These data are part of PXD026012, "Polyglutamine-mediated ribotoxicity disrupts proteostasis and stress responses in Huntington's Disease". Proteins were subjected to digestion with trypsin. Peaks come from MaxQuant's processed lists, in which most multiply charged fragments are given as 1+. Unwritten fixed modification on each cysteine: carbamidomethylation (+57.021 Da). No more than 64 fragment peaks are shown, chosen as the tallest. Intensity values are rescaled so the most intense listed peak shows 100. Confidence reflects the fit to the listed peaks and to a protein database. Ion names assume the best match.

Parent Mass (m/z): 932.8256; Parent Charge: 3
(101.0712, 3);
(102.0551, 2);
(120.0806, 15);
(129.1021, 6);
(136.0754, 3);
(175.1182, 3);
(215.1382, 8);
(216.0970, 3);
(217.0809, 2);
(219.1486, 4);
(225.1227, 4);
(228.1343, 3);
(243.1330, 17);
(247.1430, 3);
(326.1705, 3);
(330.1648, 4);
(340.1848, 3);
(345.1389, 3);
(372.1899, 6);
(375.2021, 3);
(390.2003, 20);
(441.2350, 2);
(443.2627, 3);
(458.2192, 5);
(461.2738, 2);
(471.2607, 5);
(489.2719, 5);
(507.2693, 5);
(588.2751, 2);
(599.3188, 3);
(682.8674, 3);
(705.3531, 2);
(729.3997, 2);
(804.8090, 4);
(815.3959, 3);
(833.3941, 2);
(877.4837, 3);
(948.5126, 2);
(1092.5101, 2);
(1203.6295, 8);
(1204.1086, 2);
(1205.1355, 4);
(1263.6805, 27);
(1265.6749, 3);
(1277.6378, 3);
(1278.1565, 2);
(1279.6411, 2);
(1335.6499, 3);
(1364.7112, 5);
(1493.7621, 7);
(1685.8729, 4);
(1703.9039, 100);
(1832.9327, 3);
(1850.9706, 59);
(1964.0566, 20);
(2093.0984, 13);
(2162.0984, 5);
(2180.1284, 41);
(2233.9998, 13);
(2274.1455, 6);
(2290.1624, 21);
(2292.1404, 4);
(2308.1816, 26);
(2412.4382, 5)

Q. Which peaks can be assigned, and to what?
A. 175.1182 y1 | 507.2693 y4 | 877.4837 y7 | 948.5126 y8 | 1263.6805 y11 | 682.8674 y12(2+) | 1493.7621 y13 | 1703.9039 y15 | 1850.9706 y16 | 1964.0566 y17 | 2093.0984 y18 | 2180.1284 y19 | 2308.1816 y20 | 243.1330 b2 | 390.2003 b3 | 489.2719 b4 | 833.3941 b7 | 225.1227 b2-H2O | 372.1899 b3-H2O | 471.2607 b4-H2O | 599.3188 b5-H2O | 815.3959 b7-H2O | 102.0551 a1 | 215.1382 a2 | 461.2738 a4 | 216.0970 internal QS | 217.0809 internal SE | 219.1486 internal FV-CO | 228.1343 internal VQ | 247.1430 internal FV | 330.1648 internal SEI | 340.1848 internal PLE | 345.1389 internal QSE | 375.2021 internal FVQ | 441.2350 internal PLET | 458.2192 internal QSEI | 101.0712 imm(Q) | 120.0806 imm(F)

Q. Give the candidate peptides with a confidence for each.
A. ELFVQSEIFPLETPAFAIKEQGFR
ID confidence: 0.99

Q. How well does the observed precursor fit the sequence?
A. The theoretical m/z is 932.8251, which gives an error of +0.6 ppm.

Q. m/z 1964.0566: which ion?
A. m/z 1964.0566 is y17: the last 17 residues (IFPLETPAFAIKEQGFR), charge 1+.

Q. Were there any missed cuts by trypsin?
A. The chain stayed uncut after K19, which makes 1.

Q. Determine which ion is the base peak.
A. The m/z 1703.9039 peak is y15, meaning the last 15 residues (PLETPAFAIKEQGFR), charge 1+.